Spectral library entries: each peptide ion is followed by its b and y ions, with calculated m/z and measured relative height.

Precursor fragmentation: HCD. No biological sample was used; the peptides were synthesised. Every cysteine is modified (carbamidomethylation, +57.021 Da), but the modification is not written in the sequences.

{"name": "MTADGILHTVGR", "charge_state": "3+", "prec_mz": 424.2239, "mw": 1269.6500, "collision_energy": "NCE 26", "mz": [175.119,232.140,233.095,285.161,331.209,341.703,398.245,426.756,432.257,484.270,519.788,569.315,570.312,682.399,795.484,852.505,967.532], "ab": [200,600,2300,1500,800,1500,400,4099,3201,3601,9800,4800,10000,4500,300,600,900], "ion": ["y1","y2","b2","y5++","y3","y6++","y7++","y8++","y4","y9++","y10++","y5","y11++","y6","y7","y8","y9"]}

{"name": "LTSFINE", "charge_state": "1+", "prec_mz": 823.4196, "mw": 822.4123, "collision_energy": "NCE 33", "mz": [215.139,262.103,302.171,375.187,449.239,522.256,562.324], "ab": [7334,10000,3501,4333,9668,667,2000], "ion": ["b2","y2","b3","y3","b4","y4","b5"]}

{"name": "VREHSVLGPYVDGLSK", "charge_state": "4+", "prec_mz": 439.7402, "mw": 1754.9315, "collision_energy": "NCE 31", "mz": [147.113,234.145,261.643,305.159,309.676,347.229,354.693,404.250,411.235,439.746,488.272,519.277,522.278,569.804,609.310,618.346,619.338,708.379,781.409,821.463,878.484], "ab": [900,3101,300,3201,200,400,2000,2500,1100,10000,2600,6201,700,900,1200,2200,700,1400,500,1300,2600], "ion": ["y1","y2","b4++","b5++","y6++","y3","b6++","y4","b7++","b8++","b9++","y5","b4","b10++","b5","y6","b11++","b6","y7","b7","b8"]}

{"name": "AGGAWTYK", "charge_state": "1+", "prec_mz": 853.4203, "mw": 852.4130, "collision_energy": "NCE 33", "mz": [147.113,186.087,257.124,310.176,411.224,443.204,544.251,597.303,668.340,707.315,725.362,782.383], "ab": [3899,2400,5601,6001,10000,3000,4399,5200,1300,1300,2200,900], "ion": ["y1","b3","b4","y2","y3","b5","b6","y4","y5","b7","y6","y7"]}

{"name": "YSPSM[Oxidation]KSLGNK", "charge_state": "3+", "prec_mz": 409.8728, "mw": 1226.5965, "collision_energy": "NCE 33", "mz": [147.113,251.103,261.156,318.177,323.698,397.215,431.261,440.731,489.258,518.293,532.774,646.388,793.424,880.456], "ab": [3542,5210,1459,4167,208,1250,2500,4375,10000,5625,2500,3333,1250,3542], "ion": ["y1","b2","y2","y3","y6++","y7++","y4","y8++","y9++","y5","y10++","y6","y7","y8"]}

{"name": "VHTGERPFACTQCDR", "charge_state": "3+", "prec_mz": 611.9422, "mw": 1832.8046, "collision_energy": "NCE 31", "mz": [175.119,237.135,338.182,578.235,655.790,679.283,748.822,799.346,839.313,867.875,910.351,1154.472], "ab": [600,3201,300,200,200,200,2400,10000,200,400,100,400], "ion": ["y1","b2","b3","y4","y10++","y5","y12++","y13++","y6","y14++","y7","y9"]}

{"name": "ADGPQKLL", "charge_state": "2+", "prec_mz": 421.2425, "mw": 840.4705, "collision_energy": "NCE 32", "mz": [132.102,187.071,244.093,245.186,299.700,328.211,373.281,469.204,501.340,597.299,598.392,655.414,710.383,770.441], "ab": [10000,5098,1100,1200,5698,1500,3501,800,1200,1300,1400,1500,1700,900], "ion": ["y1","b2","b3","y2","y5++","y6++","y3","b5","y4","b6","y5","y6","b7","y7"]}

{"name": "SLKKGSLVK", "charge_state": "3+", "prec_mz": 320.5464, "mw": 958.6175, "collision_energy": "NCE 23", "mz": [147.113,201.123,229.160,246.181,316.211,357.729,359.265,380.258,407.263,436.800,446.297,503.319,514.335,631.414,714.451], "ab": [5317,2128,213,1489,638,638,851,10000,1064,2979,851,2340,1277,3403,1064], "ion": ["y1","b2","b4++","y2","y6++","b7++","y3","y7++","b8++","y8++","y4","y5","b5","y6","b7"]}

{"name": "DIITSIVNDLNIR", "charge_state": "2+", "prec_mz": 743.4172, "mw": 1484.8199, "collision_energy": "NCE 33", "mz": [175.119,229.118,288.203,342.202,402.246,443.250,515.330,530.282,630.357,744.400,843.468,956.552,1043.584,1144.632,1257.716], "ab": [1400,7202,700,2700,1000,1300,3601,300,1200,5200,10000,3601,6001,7900,1200], "ion": ["y1","b2","y2","b3","y3","b4","y4","b5","y5","y6","y7","y8","y9","y10","y11"]}

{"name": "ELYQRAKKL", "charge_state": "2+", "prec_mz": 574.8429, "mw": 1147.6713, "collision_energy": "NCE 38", "mz": [132.102,243.134,260.197,406.197,453.780,509.296,510.322,615.430,690.357,743.489,889.489,906.552], "ab": [900,2700,4299,800,1801,1899,1200,1200,1400,3101,7998,10000], "ion": ["y1","b2","y2","b3","y7++","b8++","y8++","y5","b5","y6","b7","y7"]}

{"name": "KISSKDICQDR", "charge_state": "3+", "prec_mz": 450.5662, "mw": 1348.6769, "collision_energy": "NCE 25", "mz": [175.119,242.186,289.621,290.146,330.190,346.163,386.732,418.204,467.724,511.240,544.345,554.756,578.235,588.290,611.298,659.372,691.319,806.346], "ab": [700,300,200,200,300,300,200,700,700,900,200,10000,1600,300,6499,100,500,700], "ion": ["y1","b2","y4++","y2","b6++","y5++","b7++","y3","y7++","y8++","b5","y9++","y4","b10++","y10++","b6","y5","y6"]}

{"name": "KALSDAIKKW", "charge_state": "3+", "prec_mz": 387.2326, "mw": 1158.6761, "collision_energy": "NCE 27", "mz": [200.139,205.097,231.147,287.689,313.223,323.208,333.192,380.721,400.255,424.237,461.287,478.300,480.779,515.282,516.298,574.371,586.320,645.408,699.404,760.435,827.499,847.467], "ab": [494,2223,370,2223,741,10000,3704,864,370,3828,4445,494,4690,2099,8270,1234,1234,741,247,741,617,2839], "ion": ["b2","y1","y3++","y4++","b3","y5++","y2","y6++","b4","y7++","y3","b9++","y8++","b5","y9++","y4","b6","y5","b7","y6","b8","y7"]}